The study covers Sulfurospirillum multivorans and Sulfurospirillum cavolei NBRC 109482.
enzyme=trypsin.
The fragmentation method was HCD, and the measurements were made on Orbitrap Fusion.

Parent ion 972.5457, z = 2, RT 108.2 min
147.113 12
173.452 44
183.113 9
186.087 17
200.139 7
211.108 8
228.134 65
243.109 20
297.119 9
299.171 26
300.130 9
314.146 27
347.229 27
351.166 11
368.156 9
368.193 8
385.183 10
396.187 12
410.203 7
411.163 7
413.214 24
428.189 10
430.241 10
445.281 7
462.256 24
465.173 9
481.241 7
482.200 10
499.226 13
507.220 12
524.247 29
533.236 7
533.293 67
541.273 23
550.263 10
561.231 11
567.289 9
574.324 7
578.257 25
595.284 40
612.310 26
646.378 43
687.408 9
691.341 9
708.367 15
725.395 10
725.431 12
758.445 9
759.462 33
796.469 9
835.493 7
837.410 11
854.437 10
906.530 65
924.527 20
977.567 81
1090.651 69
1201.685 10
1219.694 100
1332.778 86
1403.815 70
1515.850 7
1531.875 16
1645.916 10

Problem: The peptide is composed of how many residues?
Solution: 18 amino acid residues.

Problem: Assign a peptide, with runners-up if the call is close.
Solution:
  LNANQALELAFLIADSLK [99%]

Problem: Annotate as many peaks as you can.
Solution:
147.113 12 y1
173.452 44 ?
183.113 9 ?
186.087 17 internal-NA
200.139 7 a2
211.108 8 b2-NH3
228.134 65 b2
243.109 20 internal-NQ
297.119 9 ?
299.171 26 b3
300.130 9 internal-NAN
314.146 27 internal-ANQ
347.229 27 y3
351.166 11 ?
368.156 9 ?
368.193 8 ?
385.183 10 internal-ANQA
396.187 12 b4-NH3
410.203 7 ?
411.163 7 ?
413.214 24 b4
428.189 10 internal-NANQ
430.241 10 ?
445.281 7 internal-LAFL
462.256 24 y4
465.173 9 ?
481.241 7 ?
482.200 10 ?
499.226 13 ?
507.220 12 ?
524.247 29 b5-NH3
533.236 7 ?
533.293 67 y5
541.273 23 b5
550.263 10 ?
561.231 11 ?
567.289 9 ?
574.324 7 ?
578.257 25 ?
595.284 40 b6-NH3
612.310 26 b6
646.378 43 y6
687.408 9 ?
691.341 9 ?
708.367 15 b7-NH3
725.395 10 b7
725.431 12 ?
758.445 9 ?
759.462 33 y7
796.469 9 ?
835.493 7 ?
837.410 11 b8-NH3
854.437 10 b8
906.530 65 y8
924.527 20 ?
977.567 81 y9
1090.651 69 y10
1201.685 10 y11-H2O
1219.694 100 y11
1332.778 86 y12
1403.815 70 y13
1515.850 7 ?
1531.875 16 y14
1645.916 10 y15
Likely also present: RVNELLAQPDIDGVVITHGTDTVEETSYFLDLTVK (4+), giving b6 725.431, b7 796.469, y7 835.493, b8 924.527